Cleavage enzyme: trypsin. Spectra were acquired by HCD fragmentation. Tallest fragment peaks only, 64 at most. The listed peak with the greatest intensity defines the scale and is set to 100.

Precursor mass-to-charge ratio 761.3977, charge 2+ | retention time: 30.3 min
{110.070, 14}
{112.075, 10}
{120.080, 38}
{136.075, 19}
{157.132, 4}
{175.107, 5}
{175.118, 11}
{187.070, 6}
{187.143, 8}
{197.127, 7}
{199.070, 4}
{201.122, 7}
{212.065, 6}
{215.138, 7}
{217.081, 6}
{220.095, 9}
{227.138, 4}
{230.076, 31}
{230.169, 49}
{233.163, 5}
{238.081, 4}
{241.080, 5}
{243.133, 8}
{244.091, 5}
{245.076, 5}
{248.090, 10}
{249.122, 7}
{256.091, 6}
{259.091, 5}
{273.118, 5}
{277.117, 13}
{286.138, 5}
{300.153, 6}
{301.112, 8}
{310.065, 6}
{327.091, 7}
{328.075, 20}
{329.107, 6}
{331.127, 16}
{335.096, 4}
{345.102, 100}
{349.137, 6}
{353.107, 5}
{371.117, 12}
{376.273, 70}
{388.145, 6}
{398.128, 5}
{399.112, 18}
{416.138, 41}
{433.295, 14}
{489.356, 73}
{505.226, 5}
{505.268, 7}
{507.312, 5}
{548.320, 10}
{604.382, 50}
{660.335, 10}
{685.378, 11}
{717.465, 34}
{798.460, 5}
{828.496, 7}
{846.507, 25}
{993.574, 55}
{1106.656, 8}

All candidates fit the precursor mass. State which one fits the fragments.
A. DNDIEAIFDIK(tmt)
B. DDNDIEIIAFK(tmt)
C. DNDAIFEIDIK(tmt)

Selected: C, DNDAIFEIDIK(tmt).

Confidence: firm, 99%
Peak assignments: {"immonium F": 120.080, "int DA": 187.070, "b2-H2O": 212.065, "int EI-CO": 215.138, "b2": 230.076, "whole tag": 230.169, "int EI": 243.133, "int FE-CO": 249.122, "int FE": 277.117, "int DAI": 300.153, "int NDA": 301.112, "b3-H2O": 327.091, "b3-NH3": 328.075, "b3": 345.102, "y1": 376.273, "a4": 388.145, "b4-H2O": 398.128, "b4-NH3": 399.112, "b4": 416.138, "y2": 489.356, "int FEID": 505.226, "y3": 604.382, "y4": 717.465, "y5-H2O": 828.496, "y5": 846.507, "y6": 993.574, "y7": 1106.656}